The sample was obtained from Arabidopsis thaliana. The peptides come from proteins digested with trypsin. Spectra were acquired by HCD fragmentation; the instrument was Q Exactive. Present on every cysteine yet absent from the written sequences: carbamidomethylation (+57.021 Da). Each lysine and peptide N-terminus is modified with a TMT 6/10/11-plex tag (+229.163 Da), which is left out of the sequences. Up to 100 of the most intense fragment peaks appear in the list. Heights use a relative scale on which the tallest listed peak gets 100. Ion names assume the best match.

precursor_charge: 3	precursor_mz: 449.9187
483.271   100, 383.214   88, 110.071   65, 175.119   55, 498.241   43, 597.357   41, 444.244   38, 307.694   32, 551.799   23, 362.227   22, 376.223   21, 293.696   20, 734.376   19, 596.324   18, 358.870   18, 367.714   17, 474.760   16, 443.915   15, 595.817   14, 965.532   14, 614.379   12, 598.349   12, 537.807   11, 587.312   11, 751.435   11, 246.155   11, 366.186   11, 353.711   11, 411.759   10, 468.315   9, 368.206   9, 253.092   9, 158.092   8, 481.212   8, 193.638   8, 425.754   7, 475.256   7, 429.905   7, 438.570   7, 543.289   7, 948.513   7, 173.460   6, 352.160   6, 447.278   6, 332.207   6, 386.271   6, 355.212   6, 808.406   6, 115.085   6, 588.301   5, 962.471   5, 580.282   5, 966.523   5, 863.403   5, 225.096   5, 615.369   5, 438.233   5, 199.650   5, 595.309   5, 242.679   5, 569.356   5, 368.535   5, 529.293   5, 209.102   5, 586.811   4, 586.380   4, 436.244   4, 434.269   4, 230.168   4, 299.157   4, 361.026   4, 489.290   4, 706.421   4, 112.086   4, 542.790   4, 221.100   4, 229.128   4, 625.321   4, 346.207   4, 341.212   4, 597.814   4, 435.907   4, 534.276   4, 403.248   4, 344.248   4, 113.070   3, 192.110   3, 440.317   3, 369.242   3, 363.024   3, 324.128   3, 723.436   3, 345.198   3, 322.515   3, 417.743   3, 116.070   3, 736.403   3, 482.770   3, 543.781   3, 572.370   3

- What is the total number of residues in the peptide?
  It contains 9 residues.

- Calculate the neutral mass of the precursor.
  (m/z − 1.00728) × 3 = 1346.734 Da.

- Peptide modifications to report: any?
  No.

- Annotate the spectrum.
  175.119 [y1 +R], 246.155 [y2 +A], 383.214 [y3 +H], 192.110 [y3++], 498.241 [y4 +D], 299.157 [y5++ +V], 734.376 [y6 +H], 863.403 [y7 +E], 962.471 [y8 +V], 386.271 [b1 +R], 193.638 [b1++], 614.379 [b3 +VE], 307.694 [b3++], 751.435 [b4 +H], 376.223 [b4++], 425.754 [b5++ +V], 965.532 [b6 +D], 483.271 [b6++], 551.799 [b7++ +H], 587.312 [b8++ +A], 158.092 [y1-NH3], 229.128 [y2-NH3], 366.186 [y3-NH3], 481.212 [y4-NH3], 580.282 [y5-NH3], 468.315 [b2-NH3], 597.357 [b3-NH3], 367.714 [b4-NH3++], 948.513 [b6-NH3], 474.760 [b6-NH3++], 542.790 [b7-H2O++], 543.289 [b7-NH3++], 586.380 [a3], 443.915 [precursor-H2O+++], 444.244 [precursor-NH3+++], 209.102 [int. HA], 225.096 [int. DH-CO], 253.092 [int. DH], 324.128 [int. DHA], 352.160 [int. HVD], 110.071 [immonium H], 112.086 [immonium R-NH3], 230.168 [intact tag]

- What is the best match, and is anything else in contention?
  1) RVEHVDHAR [near certain, 99%]

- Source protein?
  Monodehydroascorbate reductase 2 (MDAR2, Q93WJ8), residues 312 to 320; the same sequence is also encoded elsewhere (other genes: 7).

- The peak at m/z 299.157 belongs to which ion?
  The ion at m/z 299.157 is y5++, corresponding to the last 5 residues (VDHAR), charge 2+.

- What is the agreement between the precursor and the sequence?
  We calculate m/z 449.9196, so the error is -2.0 ppm.

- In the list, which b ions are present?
  b1, b3, b4, b5, b6, b7 and b8.